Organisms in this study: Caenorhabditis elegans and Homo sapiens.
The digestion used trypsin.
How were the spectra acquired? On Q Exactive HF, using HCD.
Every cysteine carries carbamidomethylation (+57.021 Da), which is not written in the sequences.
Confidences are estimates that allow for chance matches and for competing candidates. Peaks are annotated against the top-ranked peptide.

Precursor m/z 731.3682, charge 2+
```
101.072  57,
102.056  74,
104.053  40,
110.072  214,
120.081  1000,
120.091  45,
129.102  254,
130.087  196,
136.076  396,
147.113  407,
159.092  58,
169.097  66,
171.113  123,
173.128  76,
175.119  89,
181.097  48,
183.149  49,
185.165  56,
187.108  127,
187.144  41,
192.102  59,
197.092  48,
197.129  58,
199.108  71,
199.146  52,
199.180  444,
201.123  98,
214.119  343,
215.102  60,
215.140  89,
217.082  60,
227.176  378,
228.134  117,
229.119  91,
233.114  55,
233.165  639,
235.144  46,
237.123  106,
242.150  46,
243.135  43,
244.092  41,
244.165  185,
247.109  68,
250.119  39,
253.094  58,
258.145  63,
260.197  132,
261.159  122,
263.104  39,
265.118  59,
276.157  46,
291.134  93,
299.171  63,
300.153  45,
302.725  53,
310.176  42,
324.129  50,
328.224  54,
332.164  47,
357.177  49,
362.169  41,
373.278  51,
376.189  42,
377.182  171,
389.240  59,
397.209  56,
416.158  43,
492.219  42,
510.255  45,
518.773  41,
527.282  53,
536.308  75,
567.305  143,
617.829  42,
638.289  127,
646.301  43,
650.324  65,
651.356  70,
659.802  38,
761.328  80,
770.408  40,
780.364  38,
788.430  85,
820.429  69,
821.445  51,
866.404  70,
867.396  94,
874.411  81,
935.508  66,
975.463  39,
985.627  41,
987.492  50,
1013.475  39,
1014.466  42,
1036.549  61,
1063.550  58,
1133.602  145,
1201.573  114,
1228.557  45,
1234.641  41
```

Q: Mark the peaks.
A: 147.113 y1+ +K, 276.157 y2+ +E, 389.240 y3+ +L, 536.308 y4+ +F, 770.408 y6+ +SF, 1201.573 y10+, 261.159 b2+ +FI, 376.189 b3+ +D, 129.102 y1-H2O+, 130.087 y1-NH3+, 258.145 y2-H2O+, 233.165 a2+, 102.056 imm. E, 120.081 imm. F

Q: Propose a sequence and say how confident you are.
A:
1. FIDTTNSFFLEK | confident
Probably co-isolated: LLTPTFHYDILK/2 at m/z 730.91, with 227.176 b2+, 260.197 y2+, 328.224 b3+, 373.278 y3+, 788.430 y6+, 1036.549 y8+, 1133.602 y9+, 1234.641 y10+